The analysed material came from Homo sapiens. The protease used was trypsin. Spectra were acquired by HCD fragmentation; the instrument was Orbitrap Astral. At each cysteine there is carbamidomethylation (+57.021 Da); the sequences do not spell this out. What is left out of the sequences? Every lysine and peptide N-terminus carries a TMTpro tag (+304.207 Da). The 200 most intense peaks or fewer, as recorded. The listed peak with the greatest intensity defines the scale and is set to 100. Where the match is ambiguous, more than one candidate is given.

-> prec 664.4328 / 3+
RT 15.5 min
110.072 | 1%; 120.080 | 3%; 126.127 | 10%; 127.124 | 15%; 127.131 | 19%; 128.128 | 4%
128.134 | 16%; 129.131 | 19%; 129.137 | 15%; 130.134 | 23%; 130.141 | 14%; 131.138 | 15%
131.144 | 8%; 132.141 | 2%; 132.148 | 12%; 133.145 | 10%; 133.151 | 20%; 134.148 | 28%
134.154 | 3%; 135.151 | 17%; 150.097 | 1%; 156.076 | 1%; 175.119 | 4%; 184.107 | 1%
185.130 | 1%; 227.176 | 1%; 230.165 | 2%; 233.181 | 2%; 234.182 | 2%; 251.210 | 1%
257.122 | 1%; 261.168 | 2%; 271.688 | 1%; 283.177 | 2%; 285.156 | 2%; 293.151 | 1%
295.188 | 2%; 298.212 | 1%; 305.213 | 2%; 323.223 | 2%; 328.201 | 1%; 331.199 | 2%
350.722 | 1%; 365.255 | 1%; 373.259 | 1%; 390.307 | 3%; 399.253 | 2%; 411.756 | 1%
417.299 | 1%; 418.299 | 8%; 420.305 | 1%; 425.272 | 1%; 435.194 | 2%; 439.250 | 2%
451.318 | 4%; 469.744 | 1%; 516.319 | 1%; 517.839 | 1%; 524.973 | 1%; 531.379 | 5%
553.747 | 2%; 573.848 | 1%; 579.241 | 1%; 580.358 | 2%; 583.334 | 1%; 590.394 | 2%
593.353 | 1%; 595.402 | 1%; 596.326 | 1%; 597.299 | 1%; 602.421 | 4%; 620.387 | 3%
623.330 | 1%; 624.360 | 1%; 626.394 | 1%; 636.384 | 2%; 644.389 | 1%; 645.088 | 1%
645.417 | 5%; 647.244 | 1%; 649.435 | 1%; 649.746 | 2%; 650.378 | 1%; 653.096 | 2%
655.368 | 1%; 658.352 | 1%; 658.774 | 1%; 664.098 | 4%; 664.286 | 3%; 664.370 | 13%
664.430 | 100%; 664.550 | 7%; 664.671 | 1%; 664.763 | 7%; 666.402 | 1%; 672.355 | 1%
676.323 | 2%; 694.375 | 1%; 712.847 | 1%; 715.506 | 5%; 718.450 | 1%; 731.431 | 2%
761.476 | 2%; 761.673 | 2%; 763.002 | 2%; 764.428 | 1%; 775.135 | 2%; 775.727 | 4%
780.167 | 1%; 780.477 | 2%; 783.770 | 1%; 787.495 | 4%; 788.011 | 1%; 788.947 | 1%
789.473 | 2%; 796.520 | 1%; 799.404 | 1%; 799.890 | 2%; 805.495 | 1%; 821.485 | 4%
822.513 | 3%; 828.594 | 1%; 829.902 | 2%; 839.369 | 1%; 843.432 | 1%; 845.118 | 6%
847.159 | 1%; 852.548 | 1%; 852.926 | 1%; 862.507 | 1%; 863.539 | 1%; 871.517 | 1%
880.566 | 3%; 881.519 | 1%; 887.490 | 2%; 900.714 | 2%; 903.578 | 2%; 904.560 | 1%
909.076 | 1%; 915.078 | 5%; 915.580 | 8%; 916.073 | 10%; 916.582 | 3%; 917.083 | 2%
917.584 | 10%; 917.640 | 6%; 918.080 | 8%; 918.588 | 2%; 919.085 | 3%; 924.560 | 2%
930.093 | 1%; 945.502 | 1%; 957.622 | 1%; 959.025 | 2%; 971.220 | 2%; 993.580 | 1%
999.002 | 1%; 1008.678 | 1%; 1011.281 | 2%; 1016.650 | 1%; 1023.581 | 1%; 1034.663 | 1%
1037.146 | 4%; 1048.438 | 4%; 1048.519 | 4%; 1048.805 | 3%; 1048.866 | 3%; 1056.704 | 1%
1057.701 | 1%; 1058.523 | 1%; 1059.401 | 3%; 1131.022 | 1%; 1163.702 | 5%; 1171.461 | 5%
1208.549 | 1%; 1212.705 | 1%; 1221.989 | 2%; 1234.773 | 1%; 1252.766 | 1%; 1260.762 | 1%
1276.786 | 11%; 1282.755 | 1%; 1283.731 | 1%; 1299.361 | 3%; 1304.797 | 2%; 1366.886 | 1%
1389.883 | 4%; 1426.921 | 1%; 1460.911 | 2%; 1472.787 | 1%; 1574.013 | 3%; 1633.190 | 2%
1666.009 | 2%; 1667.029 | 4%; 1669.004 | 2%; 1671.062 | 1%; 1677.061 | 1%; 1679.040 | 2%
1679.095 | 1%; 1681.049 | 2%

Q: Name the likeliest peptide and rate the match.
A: LIALLEVLSQKR (confidence 99%)

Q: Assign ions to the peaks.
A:
126.127: reporter ion
127.124: reporter ion
127.131: reporter ion
128.128: reporter ion
128.134: reporter ion
129.131: reporter ion
129.137: reporter ion
130.134: reporter ion
130.141: reporter ion
131.138: reporter ion
131.144: reporter ion
132.141: reporter ion
132.148: reporter ion
133.145: reporter ion
133.151: reporter ion
134.148: reporter ion
134.154: reporter ion
135.151: reporter ion
175.119: y1
298.212: internal IAL
305.213: cleaved tag
390.307: a1
411.756: y4^2+
418.299: b1
517.839: y6^2+
531.379: b2
573.848: y7-NH3^2+
590.394: y2-NH3
602.421: b3
664.430: prec^3+
664.763: prec^3+ isotope
715.506: b4
718.450: y3-NH3
787.495: y11^2+
805.495: y4-NH3
822.513: y4
828.594: b5
909.076: b11^2+
917.584: y5-H2O
918.588: y5-H2O isotope
957.622: b6
1016.650: y6-H2O
1034.663: y6
1056.704: b7
1057.701: b7 isotope
1163.702: y7
1276.786: y8
1366.886: b10-H2O
1389.883: y9
1460.911: y10
1574.013: y11

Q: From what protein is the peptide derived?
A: Filamin-B (FLNB, O75369), residues 50 to 61 (shared; other genes: 1).

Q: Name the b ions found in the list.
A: b1, b2, b3, b4, b5, b6, b7 and b11.

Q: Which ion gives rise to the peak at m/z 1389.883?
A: The m/z 1389.883 peak is y9, meaning the last 9 residues (LLEVLSQKR), charge 1+.

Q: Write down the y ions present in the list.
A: y1, y4, y6, y7, y8, y9, y10 and y11.